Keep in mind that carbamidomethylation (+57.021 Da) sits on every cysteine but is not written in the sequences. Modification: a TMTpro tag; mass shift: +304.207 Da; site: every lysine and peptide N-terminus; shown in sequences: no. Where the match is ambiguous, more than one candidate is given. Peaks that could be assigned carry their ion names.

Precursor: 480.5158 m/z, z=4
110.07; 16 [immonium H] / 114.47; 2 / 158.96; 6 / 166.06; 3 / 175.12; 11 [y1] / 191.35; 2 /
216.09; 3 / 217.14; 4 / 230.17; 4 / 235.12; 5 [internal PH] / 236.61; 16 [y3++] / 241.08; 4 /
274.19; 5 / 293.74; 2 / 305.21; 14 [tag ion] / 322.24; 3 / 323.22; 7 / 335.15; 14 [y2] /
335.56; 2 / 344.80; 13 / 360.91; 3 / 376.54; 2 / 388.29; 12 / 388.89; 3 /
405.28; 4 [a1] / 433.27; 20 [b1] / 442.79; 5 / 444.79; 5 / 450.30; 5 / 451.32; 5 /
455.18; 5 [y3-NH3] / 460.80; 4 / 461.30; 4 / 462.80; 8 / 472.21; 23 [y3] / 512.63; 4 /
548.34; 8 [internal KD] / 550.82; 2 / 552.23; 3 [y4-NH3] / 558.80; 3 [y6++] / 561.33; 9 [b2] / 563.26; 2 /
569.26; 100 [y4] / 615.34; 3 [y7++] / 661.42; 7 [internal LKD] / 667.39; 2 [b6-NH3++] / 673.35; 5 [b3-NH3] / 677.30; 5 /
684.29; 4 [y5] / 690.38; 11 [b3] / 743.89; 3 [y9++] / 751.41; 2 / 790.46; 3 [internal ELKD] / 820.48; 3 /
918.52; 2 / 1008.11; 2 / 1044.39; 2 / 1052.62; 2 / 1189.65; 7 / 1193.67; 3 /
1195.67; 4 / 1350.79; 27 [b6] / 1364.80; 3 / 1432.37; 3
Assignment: QQELKDPHCR
Reliability: very strong
Other possibilities: n/a
Mods: only the fixed ones; Molecular formula: C69[13C]14H137N21[15N]4O24S; Theoretical neutral mass: 1918.0340 Da; Precursor mass error: +0.0 ppm; Bonds covered: 9 of 9

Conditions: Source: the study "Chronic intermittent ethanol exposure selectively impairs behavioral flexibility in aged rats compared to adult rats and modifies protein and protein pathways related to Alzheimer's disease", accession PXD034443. Taxon: Rattus norvegicus. Sample conditions: material: hippocampus; time: young adult (8 weeks old at start); tmt mix: ethanol gavage and water gavage rats; fraction: 23. The proteins underwent trypsin digestion. Which instrument? Q Exactive HF.